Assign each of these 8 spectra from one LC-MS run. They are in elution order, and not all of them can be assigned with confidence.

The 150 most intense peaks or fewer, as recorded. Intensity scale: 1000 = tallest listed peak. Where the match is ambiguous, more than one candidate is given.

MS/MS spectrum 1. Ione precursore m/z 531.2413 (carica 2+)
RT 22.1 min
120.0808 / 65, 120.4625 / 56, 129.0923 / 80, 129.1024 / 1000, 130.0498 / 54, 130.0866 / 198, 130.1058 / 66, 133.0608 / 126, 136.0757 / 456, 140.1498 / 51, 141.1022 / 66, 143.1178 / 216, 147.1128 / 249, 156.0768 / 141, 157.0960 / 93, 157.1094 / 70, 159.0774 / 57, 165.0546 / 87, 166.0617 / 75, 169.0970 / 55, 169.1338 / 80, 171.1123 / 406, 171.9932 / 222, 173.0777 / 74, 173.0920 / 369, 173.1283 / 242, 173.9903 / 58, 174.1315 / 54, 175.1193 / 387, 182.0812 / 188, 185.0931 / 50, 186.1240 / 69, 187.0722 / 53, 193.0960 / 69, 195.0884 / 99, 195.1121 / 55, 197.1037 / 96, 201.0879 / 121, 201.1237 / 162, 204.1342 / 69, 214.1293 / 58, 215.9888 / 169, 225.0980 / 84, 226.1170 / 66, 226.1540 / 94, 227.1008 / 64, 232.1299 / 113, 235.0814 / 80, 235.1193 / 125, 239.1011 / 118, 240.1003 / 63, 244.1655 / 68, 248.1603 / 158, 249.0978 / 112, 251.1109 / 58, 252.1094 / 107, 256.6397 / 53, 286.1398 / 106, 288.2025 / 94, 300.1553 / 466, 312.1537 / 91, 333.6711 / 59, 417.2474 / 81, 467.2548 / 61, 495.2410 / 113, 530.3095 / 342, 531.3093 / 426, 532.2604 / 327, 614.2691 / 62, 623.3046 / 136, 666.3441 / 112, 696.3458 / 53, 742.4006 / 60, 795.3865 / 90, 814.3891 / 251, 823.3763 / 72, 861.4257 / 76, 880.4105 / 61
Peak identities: -
Putative peptide: unknown
Observed mass: 1060.468 Da

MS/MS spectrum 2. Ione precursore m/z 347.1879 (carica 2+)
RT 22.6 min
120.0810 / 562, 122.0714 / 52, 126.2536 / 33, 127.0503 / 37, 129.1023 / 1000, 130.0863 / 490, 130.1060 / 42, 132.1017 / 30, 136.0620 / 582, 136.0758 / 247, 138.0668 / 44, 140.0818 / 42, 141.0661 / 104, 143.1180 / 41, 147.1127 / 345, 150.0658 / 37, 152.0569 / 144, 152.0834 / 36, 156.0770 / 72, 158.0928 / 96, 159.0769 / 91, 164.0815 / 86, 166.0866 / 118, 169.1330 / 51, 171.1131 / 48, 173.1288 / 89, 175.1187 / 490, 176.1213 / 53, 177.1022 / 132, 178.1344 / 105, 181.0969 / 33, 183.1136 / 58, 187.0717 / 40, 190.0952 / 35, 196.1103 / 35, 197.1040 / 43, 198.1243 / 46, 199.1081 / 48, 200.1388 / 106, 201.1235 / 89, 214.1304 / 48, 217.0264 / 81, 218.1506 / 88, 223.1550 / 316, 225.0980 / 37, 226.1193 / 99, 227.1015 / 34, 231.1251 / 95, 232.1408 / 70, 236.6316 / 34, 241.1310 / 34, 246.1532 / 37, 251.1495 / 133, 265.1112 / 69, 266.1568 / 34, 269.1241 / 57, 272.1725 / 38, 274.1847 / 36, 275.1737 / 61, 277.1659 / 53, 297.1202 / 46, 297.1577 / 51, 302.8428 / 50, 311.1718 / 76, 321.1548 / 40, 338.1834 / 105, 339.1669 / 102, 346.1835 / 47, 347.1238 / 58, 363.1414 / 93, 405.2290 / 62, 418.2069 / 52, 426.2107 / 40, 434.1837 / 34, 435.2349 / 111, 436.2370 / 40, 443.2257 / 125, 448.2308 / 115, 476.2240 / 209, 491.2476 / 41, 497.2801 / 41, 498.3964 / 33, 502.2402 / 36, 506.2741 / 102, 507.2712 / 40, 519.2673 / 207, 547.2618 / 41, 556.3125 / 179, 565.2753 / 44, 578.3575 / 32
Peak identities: -
Putative peptide: no reliable match
Observed mass: 692.361 Da

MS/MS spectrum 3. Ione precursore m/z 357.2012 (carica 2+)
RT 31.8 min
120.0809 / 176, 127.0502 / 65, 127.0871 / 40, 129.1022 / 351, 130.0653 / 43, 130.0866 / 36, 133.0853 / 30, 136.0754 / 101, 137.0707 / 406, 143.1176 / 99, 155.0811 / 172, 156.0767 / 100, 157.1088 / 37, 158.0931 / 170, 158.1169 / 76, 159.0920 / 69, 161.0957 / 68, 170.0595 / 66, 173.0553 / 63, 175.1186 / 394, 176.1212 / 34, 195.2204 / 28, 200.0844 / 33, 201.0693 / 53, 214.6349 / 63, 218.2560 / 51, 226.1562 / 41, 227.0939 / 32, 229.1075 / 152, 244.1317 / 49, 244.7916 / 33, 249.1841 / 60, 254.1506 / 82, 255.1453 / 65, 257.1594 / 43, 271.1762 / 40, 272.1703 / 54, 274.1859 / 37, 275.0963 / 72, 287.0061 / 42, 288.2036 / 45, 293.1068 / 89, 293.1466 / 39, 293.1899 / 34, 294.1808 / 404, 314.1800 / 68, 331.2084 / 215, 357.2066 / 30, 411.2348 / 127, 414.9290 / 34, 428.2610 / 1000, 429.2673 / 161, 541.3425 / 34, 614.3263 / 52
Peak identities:
ion	m/z
y1 +R	175.1186
y2 +V	274.1859
y3 +G	331.2084
y4 +P	428.2610
y4++	214.6349
y5 +I	541.3425
y5++	271.1762
b2 +GD	173.0553
y1-H2O	157.1088
y1-NH3	158.0931
y2-NH3	257.1594
y3-NH3	314.1800
y4-NH3	411.2348
internal PGV	254.1506
y1 isotope	176.1212
y4 isotope	429.2673
Putative peptide: GDIPGVR (prob. 0.85) or anything else (prob. 0.15)
Elemental formula: C30H52N10O10 | Calculated mass: 712.3868 Da | Observed mass: 712.388 Da

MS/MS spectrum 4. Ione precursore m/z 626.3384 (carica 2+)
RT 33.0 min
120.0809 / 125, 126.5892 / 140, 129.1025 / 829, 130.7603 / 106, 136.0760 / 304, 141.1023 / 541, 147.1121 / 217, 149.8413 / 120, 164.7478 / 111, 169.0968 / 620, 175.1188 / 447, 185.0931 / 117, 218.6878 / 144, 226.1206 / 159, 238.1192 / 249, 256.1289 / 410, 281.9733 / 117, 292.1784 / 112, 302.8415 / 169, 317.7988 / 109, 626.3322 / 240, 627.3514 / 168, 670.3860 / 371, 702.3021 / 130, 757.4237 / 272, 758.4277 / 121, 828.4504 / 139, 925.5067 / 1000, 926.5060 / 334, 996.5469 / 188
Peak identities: -
Putative peptide: not identified
Observed mass: 1250.662 Da

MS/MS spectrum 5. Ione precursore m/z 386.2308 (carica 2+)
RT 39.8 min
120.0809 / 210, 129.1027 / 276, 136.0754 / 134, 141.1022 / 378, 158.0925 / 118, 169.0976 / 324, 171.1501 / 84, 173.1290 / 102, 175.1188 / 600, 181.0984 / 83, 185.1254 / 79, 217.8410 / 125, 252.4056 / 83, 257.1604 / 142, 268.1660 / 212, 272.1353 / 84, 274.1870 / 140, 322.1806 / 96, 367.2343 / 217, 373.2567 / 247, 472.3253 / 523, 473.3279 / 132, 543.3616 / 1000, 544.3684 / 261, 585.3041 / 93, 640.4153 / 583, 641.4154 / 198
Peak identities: -
Putative peptide: unassigned
Observed mass: 770.447 Da

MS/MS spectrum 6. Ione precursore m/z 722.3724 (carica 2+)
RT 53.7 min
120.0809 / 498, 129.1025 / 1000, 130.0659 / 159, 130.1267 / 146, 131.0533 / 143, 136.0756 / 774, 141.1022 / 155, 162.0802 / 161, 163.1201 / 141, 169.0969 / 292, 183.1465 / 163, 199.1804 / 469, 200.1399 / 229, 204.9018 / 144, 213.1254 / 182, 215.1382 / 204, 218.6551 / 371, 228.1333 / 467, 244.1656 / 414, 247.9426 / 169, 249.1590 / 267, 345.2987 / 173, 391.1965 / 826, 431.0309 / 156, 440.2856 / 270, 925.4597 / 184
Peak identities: -
Putative peptide: unassigned
Observed mass: 1442.730 Da

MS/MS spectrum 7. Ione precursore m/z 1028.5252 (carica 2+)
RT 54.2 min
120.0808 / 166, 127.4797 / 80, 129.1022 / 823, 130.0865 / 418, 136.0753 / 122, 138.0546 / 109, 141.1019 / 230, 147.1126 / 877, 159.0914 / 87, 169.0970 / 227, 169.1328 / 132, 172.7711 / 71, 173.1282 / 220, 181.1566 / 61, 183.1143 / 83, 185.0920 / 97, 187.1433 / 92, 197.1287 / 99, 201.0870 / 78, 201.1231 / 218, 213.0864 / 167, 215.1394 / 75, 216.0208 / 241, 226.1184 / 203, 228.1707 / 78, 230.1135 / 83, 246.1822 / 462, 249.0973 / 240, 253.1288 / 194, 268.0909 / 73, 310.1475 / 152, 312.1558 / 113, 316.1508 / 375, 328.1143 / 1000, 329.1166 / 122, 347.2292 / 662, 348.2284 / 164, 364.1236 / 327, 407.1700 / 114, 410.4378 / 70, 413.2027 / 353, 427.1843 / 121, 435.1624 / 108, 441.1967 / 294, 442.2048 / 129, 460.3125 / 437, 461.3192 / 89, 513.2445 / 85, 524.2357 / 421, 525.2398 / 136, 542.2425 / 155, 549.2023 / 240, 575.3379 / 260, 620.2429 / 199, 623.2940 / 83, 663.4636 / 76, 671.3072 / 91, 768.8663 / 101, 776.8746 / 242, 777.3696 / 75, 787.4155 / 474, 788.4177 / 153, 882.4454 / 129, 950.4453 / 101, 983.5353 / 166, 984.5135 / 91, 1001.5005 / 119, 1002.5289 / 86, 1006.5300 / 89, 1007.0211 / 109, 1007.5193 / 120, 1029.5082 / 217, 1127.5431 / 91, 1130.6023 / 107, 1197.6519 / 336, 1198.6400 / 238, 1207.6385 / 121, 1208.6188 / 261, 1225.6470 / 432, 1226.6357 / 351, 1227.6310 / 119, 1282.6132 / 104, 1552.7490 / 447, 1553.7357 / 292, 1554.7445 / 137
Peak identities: -
Putative peptide: no confident match
Observed mass: 2055.036 Da

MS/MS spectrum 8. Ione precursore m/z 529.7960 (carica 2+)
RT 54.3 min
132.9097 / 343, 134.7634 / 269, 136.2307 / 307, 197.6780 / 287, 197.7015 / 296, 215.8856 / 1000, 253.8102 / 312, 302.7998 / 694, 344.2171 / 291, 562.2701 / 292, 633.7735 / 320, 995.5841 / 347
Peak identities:
ion	m/z
y4	562.2701
Putative peptide: LQRVMQQR (prob. 0.60) or anything else (prob. 0.40)
Observed mass: 1057.577 Da

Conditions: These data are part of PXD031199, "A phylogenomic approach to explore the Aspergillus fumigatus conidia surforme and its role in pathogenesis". Proteolysis was carried out with trypsin. Measured on Q Exactive HF.